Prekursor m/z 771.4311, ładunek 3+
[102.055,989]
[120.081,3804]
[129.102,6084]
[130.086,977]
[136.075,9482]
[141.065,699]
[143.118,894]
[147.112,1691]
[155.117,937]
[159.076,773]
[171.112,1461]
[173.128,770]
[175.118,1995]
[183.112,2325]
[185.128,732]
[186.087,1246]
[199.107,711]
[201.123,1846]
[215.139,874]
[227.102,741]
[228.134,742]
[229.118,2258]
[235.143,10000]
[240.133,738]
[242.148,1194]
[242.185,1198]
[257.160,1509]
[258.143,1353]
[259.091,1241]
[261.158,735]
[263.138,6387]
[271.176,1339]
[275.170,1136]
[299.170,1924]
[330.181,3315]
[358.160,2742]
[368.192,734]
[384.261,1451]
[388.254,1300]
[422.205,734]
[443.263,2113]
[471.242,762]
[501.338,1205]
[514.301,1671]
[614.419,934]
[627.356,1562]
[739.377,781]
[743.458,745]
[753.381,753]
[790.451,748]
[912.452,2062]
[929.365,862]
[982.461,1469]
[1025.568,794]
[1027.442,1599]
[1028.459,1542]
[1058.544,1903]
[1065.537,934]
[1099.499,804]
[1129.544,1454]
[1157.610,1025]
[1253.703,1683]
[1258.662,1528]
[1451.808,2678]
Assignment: VYVEELKPTPEGNLEILLQK
Certainty: very high
Calculated mass: 2311.2675 Da | Explained intensity: 49% | Backbone bonds with an ion: 10 of 19 | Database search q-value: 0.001
Annotated peaks:
[102.055,989] (imm E)
[120.081,3804] (unknown)
[129.102,6084] (y1-H2O+)
[130.086,977] (y1-NH3+)
[136.075,9482] (imm Y)
[141.065,699] (unknown)
[143.118,894] (unknown)
[147.112,1691] (y1+)
[155.117,937] (unknown)
[159.076,773] (unknown)
[171.112,1461] (unknown)
[173.128,770] (unknown)
[175.118,1995] (unknown)
[183.112,2325] (unknown)
[185.128,732] (unknown)
[186.087,1246] (unknown)
[199.107,711] (unknown)
[201.123,1846] (unknown)
[215.139,874] (unknown)
[227.102,741] (unknown)
[228.134,742] (unknown)
[229.118,2258] (unknown)
[235.143,10000] (a2+)
[240.133,738] (unknown)
[242.148,1194] (unknown)
[242.185,1198] (unknown)
[257.160,1509] (y2-H2O+)
[258.143,1353] (y2-NH3+)
[259.091,1241] (unknown)
[261.158,735] (unknown)
[263.138,6387] (b2+)
[271.176,1339] (unknown)
[275.170,1136] (y2+)
[299.170,1924] (unknown)
[330.181,3315] (unknown)
[358.160,2742] (int. VEE)
[368.192,734] (unknown)
[384.261,1451] (unknown)
[388.254,1300] (y3+)
[422.205,734] (unknown)
[443.263,2113] (unknown)
[471.242,762] (int. VEEL)
[501.338,1205] (y4+)
[514.301,1671] (unknown)
[614.419,934] (y5+)
[627.356,1562] (y11++)
[739.377,781] (unknown)
[743.458,745] (y6+)
[753.381,753] (unknown)
[790.451,748] (y14++)
[912.452,2062] (unknown)
[929.365,862] (unknown)
[982.461,1469] (unknown)
[1025.568,794] (y18++)
[1027.442,1599] (unknown)
[1028.459,1542] (unknown)
[1058.544,1903] (unknown)
[1065.537,934] (unknown)
[1099.499,804] (unknown)
[1129.544,1454] (unknown)
[1157.610,1025] (unknown)
[1253.703,1683] (y11+)
[1258.662,1528] (unknown)
[1451.808,2678] (y13+)

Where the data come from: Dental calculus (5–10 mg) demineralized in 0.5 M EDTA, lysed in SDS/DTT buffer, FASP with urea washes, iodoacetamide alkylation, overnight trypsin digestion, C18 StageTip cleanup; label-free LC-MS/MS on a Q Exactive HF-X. The sample: organism: Homo sapiens; material: dental calculus; extract: EDTA demineralization, FASP tryptic digest. Digestion protease: trypsin.